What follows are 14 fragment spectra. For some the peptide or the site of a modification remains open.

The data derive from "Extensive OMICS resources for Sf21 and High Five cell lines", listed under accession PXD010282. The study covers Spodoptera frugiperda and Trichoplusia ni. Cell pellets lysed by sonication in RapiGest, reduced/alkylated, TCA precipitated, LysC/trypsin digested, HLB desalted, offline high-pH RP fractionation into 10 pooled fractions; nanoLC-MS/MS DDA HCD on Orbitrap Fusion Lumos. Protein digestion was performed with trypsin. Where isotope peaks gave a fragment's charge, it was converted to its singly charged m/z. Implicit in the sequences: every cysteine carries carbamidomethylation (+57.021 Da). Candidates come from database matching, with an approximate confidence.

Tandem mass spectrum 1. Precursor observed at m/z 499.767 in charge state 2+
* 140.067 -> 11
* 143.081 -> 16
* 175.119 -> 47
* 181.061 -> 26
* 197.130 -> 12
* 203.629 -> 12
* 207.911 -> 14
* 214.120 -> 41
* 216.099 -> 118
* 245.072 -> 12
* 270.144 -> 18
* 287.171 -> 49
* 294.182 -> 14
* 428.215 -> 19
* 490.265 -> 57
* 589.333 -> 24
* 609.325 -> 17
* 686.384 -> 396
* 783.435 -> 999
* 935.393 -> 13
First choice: SQPPVVTDR, 0.95
Peak annotations: 175.119 y1, 490.265 y4, 589.333 y5, 686.384 y6, 783.435 y7, 216.099 b2, 197.130 internal PV, 294.182 internal PPV, 609.325 internal PPVVTD

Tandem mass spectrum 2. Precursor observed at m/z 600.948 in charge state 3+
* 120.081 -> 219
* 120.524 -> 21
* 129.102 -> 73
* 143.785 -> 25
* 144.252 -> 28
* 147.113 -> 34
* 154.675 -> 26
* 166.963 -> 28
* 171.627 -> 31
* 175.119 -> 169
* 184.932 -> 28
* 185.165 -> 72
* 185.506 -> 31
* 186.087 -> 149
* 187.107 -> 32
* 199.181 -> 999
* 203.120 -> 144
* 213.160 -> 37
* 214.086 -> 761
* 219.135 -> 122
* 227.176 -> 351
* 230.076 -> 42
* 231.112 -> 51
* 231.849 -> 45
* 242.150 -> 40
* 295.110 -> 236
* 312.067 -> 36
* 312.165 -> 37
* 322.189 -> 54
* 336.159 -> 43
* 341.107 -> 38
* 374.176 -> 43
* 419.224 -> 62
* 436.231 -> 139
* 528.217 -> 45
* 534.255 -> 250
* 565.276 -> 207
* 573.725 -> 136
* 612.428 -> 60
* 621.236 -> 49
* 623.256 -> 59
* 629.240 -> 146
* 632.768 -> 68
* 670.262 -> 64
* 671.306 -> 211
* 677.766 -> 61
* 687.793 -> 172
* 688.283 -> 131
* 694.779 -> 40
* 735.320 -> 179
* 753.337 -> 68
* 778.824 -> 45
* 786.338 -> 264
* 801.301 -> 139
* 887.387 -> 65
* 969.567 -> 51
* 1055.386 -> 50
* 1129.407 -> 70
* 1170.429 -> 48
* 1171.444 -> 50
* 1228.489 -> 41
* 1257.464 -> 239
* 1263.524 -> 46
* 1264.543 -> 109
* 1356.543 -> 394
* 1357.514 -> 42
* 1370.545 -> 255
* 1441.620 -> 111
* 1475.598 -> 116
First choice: no confident match

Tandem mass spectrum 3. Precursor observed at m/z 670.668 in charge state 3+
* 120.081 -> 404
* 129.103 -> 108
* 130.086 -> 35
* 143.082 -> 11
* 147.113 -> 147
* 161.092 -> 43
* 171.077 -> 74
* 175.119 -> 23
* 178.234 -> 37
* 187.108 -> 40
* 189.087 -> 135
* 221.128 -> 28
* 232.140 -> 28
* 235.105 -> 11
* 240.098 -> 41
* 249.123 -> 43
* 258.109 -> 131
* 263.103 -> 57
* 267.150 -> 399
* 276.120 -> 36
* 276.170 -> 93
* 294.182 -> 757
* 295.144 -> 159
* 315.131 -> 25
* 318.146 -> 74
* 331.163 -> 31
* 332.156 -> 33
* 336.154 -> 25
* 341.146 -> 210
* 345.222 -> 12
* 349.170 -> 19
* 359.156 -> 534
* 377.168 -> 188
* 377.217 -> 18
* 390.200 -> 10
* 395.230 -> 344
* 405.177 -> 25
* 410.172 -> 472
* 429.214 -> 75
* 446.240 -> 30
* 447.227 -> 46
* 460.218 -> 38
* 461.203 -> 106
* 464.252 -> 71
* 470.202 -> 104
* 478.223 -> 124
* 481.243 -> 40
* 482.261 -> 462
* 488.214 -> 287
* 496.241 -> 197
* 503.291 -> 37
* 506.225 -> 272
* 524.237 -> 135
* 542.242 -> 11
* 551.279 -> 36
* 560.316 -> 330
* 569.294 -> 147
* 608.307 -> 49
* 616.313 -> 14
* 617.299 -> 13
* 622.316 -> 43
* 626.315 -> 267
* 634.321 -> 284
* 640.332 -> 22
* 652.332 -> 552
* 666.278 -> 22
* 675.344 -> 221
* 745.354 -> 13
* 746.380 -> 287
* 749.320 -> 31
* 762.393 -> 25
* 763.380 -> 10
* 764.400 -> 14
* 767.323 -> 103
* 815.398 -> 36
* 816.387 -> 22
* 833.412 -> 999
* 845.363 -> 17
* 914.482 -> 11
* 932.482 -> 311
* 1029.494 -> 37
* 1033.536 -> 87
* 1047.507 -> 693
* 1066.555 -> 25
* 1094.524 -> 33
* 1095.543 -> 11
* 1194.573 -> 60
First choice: KM[Oxidation]SSTDTPLGTLQMLQDK, 0.85; alternatively other, 0.15
Peak annotations: 147.113 y1, 390.200 y3, 503.291 y4, 634.321 y5, 762.393 y6, 1033.536 y9, 666.278 b6, 767.323 b7, 129.103 y1-H2O, 130.086 y1-NH3, 616.313 y5-H2O, 617.299 y5-NH3, 745.354 y6-NH3, 749.320 b7-H2O

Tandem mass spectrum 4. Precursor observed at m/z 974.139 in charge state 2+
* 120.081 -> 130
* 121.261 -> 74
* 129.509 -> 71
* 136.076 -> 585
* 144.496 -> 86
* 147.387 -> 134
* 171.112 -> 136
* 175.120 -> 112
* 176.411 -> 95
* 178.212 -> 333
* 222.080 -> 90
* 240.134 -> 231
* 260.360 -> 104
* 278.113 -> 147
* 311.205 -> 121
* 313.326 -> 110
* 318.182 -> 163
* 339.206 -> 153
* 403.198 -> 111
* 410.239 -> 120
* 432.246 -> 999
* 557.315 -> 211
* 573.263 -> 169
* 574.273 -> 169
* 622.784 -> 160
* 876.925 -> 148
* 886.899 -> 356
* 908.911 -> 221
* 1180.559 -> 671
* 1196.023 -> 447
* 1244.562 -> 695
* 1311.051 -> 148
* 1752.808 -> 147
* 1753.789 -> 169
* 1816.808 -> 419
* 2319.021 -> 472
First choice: not identified

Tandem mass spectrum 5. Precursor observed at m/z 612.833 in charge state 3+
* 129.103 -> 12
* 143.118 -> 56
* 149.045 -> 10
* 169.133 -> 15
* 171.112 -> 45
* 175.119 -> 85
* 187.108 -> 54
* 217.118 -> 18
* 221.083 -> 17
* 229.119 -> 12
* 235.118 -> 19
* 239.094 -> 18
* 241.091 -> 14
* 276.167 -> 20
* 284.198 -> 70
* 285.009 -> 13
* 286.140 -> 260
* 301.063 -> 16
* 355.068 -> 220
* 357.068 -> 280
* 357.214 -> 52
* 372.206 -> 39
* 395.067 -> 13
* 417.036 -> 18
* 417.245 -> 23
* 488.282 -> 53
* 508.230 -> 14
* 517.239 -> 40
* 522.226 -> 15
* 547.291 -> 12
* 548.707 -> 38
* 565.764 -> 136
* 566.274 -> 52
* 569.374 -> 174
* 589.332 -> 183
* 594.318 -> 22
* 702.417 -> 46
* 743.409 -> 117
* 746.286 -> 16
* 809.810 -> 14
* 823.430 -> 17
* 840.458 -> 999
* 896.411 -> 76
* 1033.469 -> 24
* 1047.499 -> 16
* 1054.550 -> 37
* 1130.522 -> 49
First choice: not identified

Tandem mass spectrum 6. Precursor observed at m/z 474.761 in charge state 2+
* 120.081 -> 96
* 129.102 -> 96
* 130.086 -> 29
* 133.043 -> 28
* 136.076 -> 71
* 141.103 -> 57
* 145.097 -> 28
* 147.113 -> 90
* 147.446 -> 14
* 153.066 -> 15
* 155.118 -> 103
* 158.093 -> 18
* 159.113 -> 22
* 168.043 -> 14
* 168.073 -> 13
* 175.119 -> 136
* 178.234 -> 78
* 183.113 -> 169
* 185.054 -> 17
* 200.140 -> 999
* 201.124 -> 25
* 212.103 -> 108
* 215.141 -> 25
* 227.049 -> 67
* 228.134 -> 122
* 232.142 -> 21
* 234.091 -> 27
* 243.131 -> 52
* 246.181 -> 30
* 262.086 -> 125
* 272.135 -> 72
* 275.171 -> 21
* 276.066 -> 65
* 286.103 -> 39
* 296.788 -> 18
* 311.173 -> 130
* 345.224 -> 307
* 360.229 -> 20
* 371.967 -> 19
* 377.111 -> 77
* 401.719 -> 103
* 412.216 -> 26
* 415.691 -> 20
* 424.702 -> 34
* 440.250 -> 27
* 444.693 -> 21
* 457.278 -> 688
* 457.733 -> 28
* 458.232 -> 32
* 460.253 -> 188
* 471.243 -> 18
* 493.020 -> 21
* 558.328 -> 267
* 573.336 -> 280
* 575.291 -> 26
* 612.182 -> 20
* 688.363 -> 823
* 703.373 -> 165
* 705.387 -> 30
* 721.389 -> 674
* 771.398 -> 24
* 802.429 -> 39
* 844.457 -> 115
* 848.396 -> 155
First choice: NIYTPNVK, 0.95
Peak annotations: 147.113 y1, 246.181 y2, 360.229 y3, 457.278 y4, 558.328 y5, 721.389 y6, 228.134 b2, 129.102 y1-H2O, 130.086 y1-NH3, 440.250 y4-NH3, 703.373 y6-H2O, 200.140 a2, 212.103 internal PN, 311.173 internal PNV, 136.076 imm. Y

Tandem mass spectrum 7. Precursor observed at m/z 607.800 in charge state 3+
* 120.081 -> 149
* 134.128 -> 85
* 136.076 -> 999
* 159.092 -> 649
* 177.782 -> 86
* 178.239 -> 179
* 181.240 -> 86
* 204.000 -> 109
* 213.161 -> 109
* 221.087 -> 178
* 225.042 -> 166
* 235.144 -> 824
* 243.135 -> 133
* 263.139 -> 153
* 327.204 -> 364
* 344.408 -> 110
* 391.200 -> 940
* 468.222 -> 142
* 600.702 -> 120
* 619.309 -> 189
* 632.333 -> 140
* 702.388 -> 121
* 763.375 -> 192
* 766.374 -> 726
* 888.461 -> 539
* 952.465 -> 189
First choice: no confident match

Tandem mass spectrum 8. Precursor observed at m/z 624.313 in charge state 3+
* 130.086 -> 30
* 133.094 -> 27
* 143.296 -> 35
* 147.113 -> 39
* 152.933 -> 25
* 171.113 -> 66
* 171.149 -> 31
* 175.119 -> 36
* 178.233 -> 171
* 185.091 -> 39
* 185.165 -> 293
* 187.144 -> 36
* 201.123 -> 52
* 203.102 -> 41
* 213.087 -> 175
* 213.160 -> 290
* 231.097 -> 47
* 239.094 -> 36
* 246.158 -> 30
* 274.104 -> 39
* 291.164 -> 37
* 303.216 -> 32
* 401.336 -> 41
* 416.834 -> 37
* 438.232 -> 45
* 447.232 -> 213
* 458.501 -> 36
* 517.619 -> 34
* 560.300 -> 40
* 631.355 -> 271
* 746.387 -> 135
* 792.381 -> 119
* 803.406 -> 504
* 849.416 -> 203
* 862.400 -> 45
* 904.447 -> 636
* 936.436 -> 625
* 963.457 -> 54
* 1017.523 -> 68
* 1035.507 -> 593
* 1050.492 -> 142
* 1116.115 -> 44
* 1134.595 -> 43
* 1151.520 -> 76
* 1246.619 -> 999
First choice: unidentified

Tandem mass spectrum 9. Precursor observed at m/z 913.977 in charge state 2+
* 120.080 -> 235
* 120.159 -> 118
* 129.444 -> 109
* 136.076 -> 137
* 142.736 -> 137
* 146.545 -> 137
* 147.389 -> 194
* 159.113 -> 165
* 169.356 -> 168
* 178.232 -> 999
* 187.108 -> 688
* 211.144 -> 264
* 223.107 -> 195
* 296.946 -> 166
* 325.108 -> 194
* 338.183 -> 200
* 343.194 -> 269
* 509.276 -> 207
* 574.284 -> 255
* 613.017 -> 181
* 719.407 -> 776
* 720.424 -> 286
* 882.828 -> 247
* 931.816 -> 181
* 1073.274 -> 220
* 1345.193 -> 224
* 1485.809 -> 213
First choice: unassigned

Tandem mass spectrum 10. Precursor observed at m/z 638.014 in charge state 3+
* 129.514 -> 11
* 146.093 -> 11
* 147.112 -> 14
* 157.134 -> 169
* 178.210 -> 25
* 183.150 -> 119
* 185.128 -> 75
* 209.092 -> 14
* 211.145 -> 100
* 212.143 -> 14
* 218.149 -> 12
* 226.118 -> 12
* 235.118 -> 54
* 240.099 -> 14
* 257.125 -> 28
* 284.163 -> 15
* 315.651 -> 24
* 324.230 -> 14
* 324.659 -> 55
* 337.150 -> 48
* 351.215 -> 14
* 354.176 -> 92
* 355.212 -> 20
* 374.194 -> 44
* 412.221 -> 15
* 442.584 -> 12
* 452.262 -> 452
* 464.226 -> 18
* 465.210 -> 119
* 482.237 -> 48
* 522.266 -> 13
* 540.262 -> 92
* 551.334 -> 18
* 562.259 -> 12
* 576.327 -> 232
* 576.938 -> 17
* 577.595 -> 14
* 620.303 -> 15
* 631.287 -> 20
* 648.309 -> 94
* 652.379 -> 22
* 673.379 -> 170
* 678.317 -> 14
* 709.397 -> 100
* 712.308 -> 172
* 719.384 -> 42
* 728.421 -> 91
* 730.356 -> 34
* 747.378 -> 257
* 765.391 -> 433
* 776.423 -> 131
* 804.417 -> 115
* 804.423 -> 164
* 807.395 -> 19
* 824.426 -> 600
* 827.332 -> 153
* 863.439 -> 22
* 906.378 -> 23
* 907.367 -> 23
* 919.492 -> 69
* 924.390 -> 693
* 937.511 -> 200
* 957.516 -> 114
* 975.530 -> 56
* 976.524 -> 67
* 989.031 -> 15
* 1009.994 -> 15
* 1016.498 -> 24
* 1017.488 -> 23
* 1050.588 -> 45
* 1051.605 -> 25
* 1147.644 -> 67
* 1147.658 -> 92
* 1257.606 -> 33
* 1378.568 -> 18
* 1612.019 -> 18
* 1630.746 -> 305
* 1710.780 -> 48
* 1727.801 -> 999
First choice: no reliable match

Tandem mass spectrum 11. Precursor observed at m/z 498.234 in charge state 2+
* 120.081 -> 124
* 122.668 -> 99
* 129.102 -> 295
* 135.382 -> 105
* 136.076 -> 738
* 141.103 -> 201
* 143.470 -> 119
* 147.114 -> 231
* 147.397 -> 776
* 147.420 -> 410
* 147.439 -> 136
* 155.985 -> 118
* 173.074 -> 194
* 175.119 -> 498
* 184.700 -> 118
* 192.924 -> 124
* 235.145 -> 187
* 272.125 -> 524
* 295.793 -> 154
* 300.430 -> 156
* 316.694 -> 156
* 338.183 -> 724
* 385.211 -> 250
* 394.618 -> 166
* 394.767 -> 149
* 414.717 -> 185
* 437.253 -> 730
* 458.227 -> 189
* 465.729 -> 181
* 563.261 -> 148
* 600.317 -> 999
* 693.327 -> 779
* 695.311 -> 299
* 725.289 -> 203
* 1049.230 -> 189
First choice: not identified

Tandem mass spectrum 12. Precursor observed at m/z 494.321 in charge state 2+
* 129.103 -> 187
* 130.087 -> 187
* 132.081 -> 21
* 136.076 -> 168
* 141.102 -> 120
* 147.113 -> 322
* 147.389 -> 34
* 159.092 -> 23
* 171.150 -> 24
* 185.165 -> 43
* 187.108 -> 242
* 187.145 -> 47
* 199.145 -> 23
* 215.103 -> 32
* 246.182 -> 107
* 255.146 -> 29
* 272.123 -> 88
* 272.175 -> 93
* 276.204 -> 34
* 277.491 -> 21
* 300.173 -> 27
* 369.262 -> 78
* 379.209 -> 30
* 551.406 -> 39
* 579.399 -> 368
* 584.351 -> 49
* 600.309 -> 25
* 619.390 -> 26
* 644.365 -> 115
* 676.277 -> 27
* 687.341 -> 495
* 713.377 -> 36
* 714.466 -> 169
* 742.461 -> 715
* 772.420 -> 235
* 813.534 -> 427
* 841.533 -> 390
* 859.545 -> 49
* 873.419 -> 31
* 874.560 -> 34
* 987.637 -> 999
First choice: IVRPIYVK, 0.75; alternatively other, 0.25
Peak annotations: 147.113 y1, 246.182 y2, 619.390 y5, 874.560 y7, 369.262 b3, 579.399 b5, 742.461 b6, 841.533 b7, 129.103 y1-H2O, 130.087 y1-NH3, 185.165 a2, 551.406 a5, 714.466 a6, 813.534 a7, 987.637 parent, 136.076 imm. Y

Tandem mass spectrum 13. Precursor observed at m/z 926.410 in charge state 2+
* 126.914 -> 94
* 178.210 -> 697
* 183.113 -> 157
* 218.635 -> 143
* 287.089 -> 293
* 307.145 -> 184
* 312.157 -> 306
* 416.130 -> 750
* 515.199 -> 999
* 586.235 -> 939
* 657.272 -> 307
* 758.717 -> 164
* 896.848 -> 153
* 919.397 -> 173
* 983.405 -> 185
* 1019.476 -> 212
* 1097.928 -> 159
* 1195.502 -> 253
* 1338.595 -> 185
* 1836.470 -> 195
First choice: unidentified

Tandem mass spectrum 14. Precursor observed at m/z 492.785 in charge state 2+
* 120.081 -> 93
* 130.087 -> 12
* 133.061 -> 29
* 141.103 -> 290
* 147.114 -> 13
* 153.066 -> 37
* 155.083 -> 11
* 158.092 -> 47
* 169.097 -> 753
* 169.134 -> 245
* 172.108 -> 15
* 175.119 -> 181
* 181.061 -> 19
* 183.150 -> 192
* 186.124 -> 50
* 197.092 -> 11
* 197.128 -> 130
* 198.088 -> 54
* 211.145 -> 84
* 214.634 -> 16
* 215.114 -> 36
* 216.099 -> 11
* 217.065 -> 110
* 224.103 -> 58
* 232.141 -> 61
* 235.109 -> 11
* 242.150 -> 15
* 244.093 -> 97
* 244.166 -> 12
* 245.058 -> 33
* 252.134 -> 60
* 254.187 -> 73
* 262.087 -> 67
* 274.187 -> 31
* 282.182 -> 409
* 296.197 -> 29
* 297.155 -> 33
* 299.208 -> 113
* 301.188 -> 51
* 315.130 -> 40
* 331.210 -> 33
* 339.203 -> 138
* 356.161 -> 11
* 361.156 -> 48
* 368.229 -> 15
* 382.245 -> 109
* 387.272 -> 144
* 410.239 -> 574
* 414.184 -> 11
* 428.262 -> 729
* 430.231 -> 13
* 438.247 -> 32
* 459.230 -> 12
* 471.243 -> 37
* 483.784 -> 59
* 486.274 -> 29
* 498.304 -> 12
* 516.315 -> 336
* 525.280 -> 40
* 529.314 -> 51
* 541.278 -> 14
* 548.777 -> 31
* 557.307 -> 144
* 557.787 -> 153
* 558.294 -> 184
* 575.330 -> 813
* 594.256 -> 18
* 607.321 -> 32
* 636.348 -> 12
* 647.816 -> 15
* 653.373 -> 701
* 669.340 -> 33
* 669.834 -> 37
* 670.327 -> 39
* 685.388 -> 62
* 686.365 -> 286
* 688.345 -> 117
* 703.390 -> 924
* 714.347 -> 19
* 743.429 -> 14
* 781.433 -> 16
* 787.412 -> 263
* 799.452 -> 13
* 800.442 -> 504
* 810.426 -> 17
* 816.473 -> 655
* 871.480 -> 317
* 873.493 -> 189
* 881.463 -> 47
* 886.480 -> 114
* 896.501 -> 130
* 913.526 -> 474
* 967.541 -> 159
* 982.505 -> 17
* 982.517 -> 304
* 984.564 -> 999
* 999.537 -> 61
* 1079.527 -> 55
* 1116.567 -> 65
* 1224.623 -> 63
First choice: no confident match